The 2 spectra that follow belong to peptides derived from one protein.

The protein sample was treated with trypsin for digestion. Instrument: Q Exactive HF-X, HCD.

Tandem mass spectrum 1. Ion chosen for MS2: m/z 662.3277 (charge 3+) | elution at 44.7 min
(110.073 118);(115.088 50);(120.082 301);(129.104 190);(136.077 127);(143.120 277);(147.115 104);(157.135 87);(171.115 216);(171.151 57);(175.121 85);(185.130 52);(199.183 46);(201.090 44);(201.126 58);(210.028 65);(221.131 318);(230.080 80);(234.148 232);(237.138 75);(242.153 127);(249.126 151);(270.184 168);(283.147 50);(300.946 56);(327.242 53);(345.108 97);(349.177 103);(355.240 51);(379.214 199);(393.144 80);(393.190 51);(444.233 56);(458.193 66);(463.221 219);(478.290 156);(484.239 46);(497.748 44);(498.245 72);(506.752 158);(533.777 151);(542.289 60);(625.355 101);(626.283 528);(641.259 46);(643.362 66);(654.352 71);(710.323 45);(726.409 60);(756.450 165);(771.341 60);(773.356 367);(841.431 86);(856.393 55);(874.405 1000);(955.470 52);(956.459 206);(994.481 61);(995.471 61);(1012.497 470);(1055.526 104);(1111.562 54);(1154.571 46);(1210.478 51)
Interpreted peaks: 110.07 (imm H); 120.08 (imm F); 129.10 (y1-18); 136.08 (imm Y); 147.12 (y1); 201.13 (int. VT); 221.13 (int. FT-28); 230.08 (int. DN); 234.15 (y2); 237.14 (int. HV); 242.15 (b2); 249.13 (int. FT); 349.18 (y3); 379.21 (b3); 393.14 (int. YND); 463.22 (y4); 497.75 (b9-18^2); 506.75 (b9^2); 625.36 (b5); 626.28 (y5); 726.41 (b6); 773.36 (y6); 841.43 (b7); 856.39 (y7-18); 874.41 (y7); 955.47 (b8); 994.48 (b9-18); 995.47 (b9-17); 1012.50 (b9); 1111.56 (b10)
Best candidate: LQHVFTDNGVTFYNDSK [confident]

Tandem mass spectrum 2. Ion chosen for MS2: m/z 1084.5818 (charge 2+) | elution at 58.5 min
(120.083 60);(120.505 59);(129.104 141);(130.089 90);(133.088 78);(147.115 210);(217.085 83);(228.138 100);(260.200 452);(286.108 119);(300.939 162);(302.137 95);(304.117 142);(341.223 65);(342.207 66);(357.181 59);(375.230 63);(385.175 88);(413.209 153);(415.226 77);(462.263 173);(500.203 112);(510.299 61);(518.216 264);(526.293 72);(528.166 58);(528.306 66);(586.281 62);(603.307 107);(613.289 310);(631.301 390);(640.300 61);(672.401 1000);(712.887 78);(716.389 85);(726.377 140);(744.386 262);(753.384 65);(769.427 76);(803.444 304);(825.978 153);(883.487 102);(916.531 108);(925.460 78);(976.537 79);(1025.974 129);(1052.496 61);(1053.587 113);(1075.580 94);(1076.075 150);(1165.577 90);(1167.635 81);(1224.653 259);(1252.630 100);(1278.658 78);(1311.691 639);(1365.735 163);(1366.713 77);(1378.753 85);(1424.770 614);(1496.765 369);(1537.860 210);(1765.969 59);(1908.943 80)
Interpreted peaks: 129.10 (y1-18); 130.09 (y1-17); 147.12 (y1); 217.09 (b2); 260.20 (y2); 286.11 (b3-18); 302.14 (int. DSV); 304.12 (b3); 342.21 (int. DLI); 375.23 (y3); 385.18 (b4-18); 413.21 (int. PLSD); 415.23 (int. SVDL); 462.26 (y4); 500.20 (b5-18); 518.22 (b5); 526.29 (int. PLSDI); 603.31 (a6); 613.29 (b6-18); 631.30 (b6); 672.40 (y6); 712.89 (y13^2); 716.39 (a7); 726.38 (b7-18); 744.39 (b7); 769.43 (y14^2); 803.44 (y7); 825.98 (y15^2); 883.49 (y16^2); 916.53 (y8); 976.54 (y18^2); 1053.59 (y9); 1075.58 (precursor-18^2); 1076.08 (precursor-17^2); 1167.64 (y10); 1224.65 (y11); 1252.63 (b12); 1311.69 (y12); 1365.74 (b13); 1424.77 (y13); 1496.77 (b14); 1537.86 (y14); 1765.97 (y16); 1908.94 (b18)
Best candidate: TDSVDLIISGNHLMPLSDIK [confident]

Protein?
UDP-N-acetylmuramoylalanine--D-glutamate ligase (murD, A0AB35FYL0, Leuconostoc gelidum).

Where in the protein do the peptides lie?
TDSVDLIISGNHLMPLSDIK (252-271), LQHVFTDNGVTFYNDSK (312-328).

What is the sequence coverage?
Sequence coverage: 37/448 residues, 8%.